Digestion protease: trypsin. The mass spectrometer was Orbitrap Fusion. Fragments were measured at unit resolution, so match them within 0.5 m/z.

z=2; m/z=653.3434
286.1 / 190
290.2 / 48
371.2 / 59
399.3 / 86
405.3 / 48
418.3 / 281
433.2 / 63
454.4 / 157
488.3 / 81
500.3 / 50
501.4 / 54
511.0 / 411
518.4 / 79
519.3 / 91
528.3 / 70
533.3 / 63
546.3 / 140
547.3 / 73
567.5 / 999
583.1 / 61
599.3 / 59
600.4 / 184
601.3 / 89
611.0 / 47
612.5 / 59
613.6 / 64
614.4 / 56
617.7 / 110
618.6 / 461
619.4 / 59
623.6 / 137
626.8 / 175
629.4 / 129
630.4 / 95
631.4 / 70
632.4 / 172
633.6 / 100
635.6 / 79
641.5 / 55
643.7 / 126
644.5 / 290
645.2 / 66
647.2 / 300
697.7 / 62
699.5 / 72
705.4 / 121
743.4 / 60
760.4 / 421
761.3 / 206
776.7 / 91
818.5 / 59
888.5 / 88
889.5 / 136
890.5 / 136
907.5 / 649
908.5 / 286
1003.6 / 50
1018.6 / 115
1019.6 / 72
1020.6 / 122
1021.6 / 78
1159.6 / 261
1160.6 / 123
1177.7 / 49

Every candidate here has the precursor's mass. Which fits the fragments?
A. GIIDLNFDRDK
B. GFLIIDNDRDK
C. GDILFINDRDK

The peptide is GDILFINDRDK (C).

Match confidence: firm, 99%
Fragment annotation: b(3)+ at 286.1; a(4)+ at 371.2; b(4)+ at 399.3; y(3)+ at 418.3; y(7)++ at 454.4; y(8)++ at 511.0; a(5)+ at 518.4; b(5)-H2O+ at 528.3; y(4)+ at 533.3; b(5)+ at 546.3; y(9)++ at 567.5; y(5)-H2O+ at 629.4; b(6)-H2O+ at 641.5; prec-H2O++ at 644.5; y(5)+ at 647.2; y(6)-NH3+ at 743.4; y(6)+ at 760.4; y(6)+ isotope at 761.3; b(8)+ at 888.5; y(7)-H2O+ at 889.5; y(7)+ at 907.5; y(7)+ isotope at 908.5; y(8)-NH3+ at 1003.6; y(8)+ at 1020.6; y(8)+ isotope at 1021.6; b(10)+ at 1159.6; b(10)+ isotope at 1160.6